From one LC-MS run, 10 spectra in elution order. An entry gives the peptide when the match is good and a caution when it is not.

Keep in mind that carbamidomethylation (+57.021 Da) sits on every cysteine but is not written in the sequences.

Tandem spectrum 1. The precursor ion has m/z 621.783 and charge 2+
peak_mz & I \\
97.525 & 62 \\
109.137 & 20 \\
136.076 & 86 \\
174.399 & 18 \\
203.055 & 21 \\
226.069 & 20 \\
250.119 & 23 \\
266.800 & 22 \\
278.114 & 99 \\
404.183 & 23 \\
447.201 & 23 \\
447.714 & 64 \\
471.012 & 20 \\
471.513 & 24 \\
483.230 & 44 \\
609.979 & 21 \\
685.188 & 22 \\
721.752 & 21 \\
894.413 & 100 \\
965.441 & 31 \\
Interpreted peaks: [(894.413, "y7"), (447.714, "y7^2"), (965.441, "y8 +A"), (483.230, "y8^2"), (278.114, "b2 +YN"), (250.119, "a2"), (136.076, "immonium Y")]
Candidate peptides:
1) YNAPDNQHQR | tentative

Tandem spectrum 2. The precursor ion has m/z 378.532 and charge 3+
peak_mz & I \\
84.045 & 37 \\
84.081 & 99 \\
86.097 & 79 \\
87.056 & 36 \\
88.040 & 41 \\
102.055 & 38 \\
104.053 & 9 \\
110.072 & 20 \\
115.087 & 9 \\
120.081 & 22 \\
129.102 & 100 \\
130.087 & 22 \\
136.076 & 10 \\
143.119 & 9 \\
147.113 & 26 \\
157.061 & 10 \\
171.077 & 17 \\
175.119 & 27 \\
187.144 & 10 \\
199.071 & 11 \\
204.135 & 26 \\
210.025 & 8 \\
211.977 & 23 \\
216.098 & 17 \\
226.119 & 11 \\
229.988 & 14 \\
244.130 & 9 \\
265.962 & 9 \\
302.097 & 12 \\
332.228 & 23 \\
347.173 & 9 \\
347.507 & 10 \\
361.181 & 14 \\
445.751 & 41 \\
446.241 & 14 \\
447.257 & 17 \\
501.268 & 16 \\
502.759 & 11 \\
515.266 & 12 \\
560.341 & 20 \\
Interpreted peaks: [(147.113, "y1 +K"), (204.135, "y2 +G"), (332.228, "y3 +K"), (447.257, "y4 +D"), (560.341, "y5 +L"), (445.751, "y8^2 +SDK"), (129.102, "y1-H2O"), (130.087, "y1-NH3"), (501.268, "y9-H2O^2"), (87.056, "a1"), (216.098, "a2"), (84.045, "immonium E-H2O"), (84.081, "immonium K-NH3"), (86.097, "immonium L/I"), (88.040, "immonium D"), (102.055, "immonium E")]
Candidate peptides:
1) NESDKLDKGK | firm
Modified residues: none
Theoretical neutral mass: 1132.5724 Da
Backbone bonds with an ion: 6 of 9
Order not fixed by the main ion series: N1-E2, S3-K5

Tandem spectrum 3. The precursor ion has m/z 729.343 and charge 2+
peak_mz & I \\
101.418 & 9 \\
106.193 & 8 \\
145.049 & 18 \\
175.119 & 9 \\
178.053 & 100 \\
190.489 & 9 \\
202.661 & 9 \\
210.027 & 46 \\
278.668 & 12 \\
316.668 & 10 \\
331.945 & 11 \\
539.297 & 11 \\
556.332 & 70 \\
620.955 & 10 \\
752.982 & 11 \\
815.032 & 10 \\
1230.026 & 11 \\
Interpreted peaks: [(175.119, "y1 +R"), (556.332, "y4 +PRQ"), (539.297, "y4-NH3")]
Candidate peptides:
1) MVENTPDDPRQR | tentative

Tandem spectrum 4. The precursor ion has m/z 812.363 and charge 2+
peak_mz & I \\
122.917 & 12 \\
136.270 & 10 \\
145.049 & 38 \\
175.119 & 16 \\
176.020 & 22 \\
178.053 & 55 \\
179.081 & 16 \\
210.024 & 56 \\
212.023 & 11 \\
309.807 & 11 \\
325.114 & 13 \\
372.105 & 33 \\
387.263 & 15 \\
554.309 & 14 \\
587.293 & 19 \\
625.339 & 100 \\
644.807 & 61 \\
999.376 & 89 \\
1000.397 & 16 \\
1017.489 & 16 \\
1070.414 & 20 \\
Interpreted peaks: [(175.119, "y1 +R"), (554.309, "y5"), (625.339, "y6 +A"), (1017.489, "y10"), (587.293, "y11^2 +R"), (644.807, "y12^2 +D"), (999.376, "b9"), (1070.414, "b10 +A")]
Candidate peptides:
1) GYDDRGGYDAPPQGR | good
Modified residues: none
Theoretical neutral mass: 1622.7073 Da
Backbone bonds with an ion: 6 of 14
Order not fixed by the main ion series: G1-D3, G6-D9, P11-G14

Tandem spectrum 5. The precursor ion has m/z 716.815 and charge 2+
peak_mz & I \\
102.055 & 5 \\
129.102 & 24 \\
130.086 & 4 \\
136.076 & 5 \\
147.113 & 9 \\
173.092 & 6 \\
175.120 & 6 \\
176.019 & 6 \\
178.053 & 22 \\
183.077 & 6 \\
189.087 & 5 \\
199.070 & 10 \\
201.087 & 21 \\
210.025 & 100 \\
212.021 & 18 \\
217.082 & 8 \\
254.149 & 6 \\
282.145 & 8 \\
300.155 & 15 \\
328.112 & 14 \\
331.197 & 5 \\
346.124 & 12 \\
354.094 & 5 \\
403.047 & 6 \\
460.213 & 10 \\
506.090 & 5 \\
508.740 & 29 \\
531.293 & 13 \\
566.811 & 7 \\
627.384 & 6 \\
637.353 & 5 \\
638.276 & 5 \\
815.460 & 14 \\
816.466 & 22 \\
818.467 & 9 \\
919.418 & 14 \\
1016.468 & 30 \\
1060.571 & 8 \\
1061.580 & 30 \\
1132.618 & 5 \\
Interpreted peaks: [(147.113, "y1 +K"), (919.418, "y9"), (460.213, "y9^2"), (1016.468, "y10 +P"), (508.740, "y10^2"), (217.082, "b2 +DT"), (346.124, "b3 +E"), (129.102, "y1-H2O"), (130.086, "y1-NH3"), (199.070, "b2-H2O"), (328.112, "b3-H2O"), (189.087, "a2"), (102.055, "immonium E")]
Candidate peptides:
1) DTEAPPGGVDDMTK | good
Modified residues: none
Theoretical neutral mass: 1431.6188 Da
Backbone bonds with an ion: 5 of 13
Order not fixed by the main ion series: D1-T2, P6-T13

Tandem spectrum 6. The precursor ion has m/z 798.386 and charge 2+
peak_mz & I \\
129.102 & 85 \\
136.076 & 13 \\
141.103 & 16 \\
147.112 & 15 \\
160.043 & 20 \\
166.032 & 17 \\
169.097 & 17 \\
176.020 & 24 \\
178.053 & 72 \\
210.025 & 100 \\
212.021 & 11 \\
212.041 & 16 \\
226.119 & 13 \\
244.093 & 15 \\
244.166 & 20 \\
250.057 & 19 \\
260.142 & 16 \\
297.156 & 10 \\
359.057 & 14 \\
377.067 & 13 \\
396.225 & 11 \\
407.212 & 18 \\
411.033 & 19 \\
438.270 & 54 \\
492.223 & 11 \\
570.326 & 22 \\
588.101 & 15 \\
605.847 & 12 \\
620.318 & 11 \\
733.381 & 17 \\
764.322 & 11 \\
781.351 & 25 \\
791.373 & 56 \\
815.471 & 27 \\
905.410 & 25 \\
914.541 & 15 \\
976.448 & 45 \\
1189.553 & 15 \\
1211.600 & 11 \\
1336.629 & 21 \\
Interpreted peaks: [(147.112, "y1 +K"), (492.223, "y4 +GCQ"), (791.373, "y7 +PTT"), (905.410, "y8 +N"), (976.448, "y9 +A"), (1189.553, "y11 +NV"), (1336.629, "y12 +F"), (260.142, "b2 +MK"), (407.212, "b3 +F"), (620.318, "b5 +NV"), (129.102, "y1-H2O")]
Candidate peptides:
1) MKFNVANPTTGCQK | firm
Modified residues: only the fixed ones
Theoretical neutral mass: 1594.7596 Da
Backbone bonds with an ion: 7 of 13
Order not fixed by the main ion series: M1-K2, N4-V5, P8-T10, G11-Q13

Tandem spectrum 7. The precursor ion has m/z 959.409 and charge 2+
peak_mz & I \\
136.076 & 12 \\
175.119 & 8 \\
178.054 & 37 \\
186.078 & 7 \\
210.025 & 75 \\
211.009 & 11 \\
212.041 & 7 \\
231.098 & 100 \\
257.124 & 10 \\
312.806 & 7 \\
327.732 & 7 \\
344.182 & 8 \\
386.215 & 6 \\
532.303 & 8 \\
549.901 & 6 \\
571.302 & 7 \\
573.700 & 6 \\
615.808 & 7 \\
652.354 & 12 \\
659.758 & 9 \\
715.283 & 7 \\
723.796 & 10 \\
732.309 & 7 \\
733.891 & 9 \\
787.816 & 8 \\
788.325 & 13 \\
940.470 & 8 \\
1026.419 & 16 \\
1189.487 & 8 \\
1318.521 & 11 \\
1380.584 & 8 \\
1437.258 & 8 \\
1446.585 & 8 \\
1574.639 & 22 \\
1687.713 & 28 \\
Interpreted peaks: [(231.098, "y2 +PD"), (344.182, "y3 +I"), (1026.419, "b10"), (1189.487, "b11 +Y"), (1318.521, "b12 +E"), (659.758, "b12^2"), (1446.585, "b13 +Q"), (723.796, "b13^2"), (1574.639, "b14 +Q"), (787.816, "b14^2"), (1687.713, "b15 +I"), (715.283, "b13-NH3^2"), (257.124, "internal QQ"), (136.076, "immonium Y")]
Candidate peptides:
1) IGHESSENGDYEQQIPD | good
Modified residues: none
Theoretical neutral mass: 1916.8024 Da
Backbone bonds with an ion: 6 of 16
Order not fixed by the main ion series: I1-D10, P16-D17

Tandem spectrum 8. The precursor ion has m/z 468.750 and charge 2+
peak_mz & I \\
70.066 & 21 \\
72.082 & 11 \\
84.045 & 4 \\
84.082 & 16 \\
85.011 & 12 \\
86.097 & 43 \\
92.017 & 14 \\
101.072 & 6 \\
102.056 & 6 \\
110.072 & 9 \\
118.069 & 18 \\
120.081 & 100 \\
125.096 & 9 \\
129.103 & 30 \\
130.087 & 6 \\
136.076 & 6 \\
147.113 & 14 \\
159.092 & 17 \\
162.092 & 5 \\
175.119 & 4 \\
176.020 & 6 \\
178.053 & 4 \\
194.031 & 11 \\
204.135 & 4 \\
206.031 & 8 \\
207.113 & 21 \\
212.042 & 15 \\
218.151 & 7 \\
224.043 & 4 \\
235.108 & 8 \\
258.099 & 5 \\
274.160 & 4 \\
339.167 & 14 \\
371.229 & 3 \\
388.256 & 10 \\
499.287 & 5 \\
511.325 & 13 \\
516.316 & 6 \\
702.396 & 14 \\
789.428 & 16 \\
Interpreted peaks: [(147.113, "y1 +K"), (218.151, "y2 +A"), (388.256, "y4 +GI"), (516.316, "y5 +Q"), (702.396, "y6 +W"), (789.428, "y7 +S"), (235.108, "b2 +FS"), (129.103, "y1-H2O"), (130.087, "y1-NH3"), (371.229, "y4-NH3"), (499.287, "y5-NH3"), (207.113, "a2"), (84.045, "immonium Q-NH3"), (84.082, "immonium K-NH3"), (86.097, "immonium L/I"), (101.072, "immonium Q"), (120.081, "immonium F"), (159.092, "immonium W")]
Candidate peptides:
1) FSWQGIAK | firm
Modified residues: none
Theoretical neutral mass: 935.4865 Da
Backbone bonds with an ion: 6 of 7
Order not fixed by the main ion series: G5-I6

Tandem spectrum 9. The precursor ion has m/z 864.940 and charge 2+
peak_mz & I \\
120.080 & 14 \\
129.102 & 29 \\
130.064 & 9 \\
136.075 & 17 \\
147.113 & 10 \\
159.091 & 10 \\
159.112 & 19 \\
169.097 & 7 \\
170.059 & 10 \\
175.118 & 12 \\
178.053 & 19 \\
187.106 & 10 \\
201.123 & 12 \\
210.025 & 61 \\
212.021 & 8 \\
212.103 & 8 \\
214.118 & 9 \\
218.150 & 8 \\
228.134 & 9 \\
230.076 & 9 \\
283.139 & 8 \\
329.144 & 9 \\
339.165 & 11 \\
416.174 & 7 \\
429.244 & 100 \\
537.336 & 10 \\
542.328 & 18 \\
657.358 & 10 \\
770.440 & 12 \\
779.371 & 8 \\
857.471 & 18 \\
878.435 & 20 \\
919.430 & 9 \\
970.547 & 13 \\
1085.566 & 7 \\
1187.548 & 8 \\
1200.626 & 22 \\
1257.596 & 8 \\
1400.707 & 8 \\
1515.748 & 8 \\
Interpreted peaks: [(147.113, "y1 +K"), (218.150, "y2 +A"), (429.244, "y4 +PN"), (542.328, "y5 +I"), (657.358, "y6 +D"), (770.440, "y7 +L"), (857.471, "y8 +S"), (970.547, "y9 +L"), (1085.566, "y10 +D"), (1200.626, "y11 +D"), (1400.707, "y13 +SL"), (1515.748, "y14 +D"), (214.118, "b2 +VN"), (329.144, "b3 +D"), (416.174, "b4 +S"), (1187.548, "b11"), (129.102, "y1-H2O"), (201.123, "y2-NH3"), (212.103, "internal PN"), (230.076, "internal ND"), (283.139, "internal PNA")]
Candidate peptides:
1) VNDSLDDLSLDIPNAK | firm
Modified residues: none
Theoretical neutral mass: 1727.8578 Da
Backbone bonds with an ion: 13 of 15
From protein: MA3 DOMAIN-CONTAINING TRANSLATION REGULATORY FACTOR 1 (MRF1, Q94BR1)
Order not fixed by the main ion series: V1-N2, P13-N14

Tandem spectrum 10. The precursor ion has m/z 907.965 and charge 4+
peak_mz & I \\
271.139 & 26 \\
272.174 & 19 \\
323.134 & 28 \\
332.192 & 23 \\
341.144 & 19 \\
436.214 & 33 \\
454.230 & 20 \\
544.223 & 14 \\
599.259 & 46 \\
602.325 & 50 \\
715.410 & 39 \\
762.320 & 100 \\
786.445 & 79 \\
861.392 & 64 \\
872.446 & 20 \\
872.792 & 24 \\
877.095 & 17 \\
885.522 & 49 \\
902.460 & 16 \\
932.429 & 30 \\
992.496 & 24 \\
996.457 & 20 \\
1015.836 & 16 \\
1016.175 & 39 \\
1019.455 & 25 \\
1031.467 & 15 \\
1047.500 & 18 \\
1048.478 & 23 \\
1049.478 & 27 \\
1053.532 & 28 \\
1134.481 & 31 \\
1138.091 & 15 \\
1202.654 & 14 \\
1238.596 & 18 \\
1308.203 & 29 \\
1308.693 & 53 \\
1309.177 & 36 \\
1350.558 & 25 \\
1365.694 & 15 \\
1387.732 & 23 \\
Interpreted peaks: [(332.192, "y4"), (602.325, "y7 +GNV"), (715.410, "y8 +L"), (786.445, "y9 +A"), (885.522, "y10 +V"), (1308.203, "y26^2"), (1365.694, "y27^2 +D"), (1015.836, "y30^3 +ADE"), (1053.532, "y31^3 +L"), (271.139, "b3 +QAA"), (341.144, "b4-NH3"), (454.230, "b5-NH3"), (996.457, "b10-H2O"), (1016.175, "y30^3 M+1")]
Candidate peptides:
1) QAASLLADEDPDETSSSKRPATFLNVVALGNVGAGK | good
Modified residues: none
Theoretical neutral mass: 3627.8380 Da
Backbone bonds with an ion: 10 of 35
Order not fixed by the main ion series: Q1-A3, S4-L5, A7-E9, P11-V26, G30-V32, G33-K36

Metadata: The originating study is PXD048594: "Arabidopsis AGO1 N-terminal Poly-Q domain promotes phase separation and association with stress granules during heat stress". Sample: Arabidopsis thaliana. GFP-AGO1 was immunoprecipitated from Arabidopsis seedlings after 1 h heat stress at 37°C and its interacting proteins were identified by mass spectrometry. Enrichment was measured against Col-0 and GFP-only control IPs. Sample details: material: seedlings, GFP immunoprecipitate. The enzyme used for digestion was trypsin. Mass spectrometer used: Q Exactive Plus.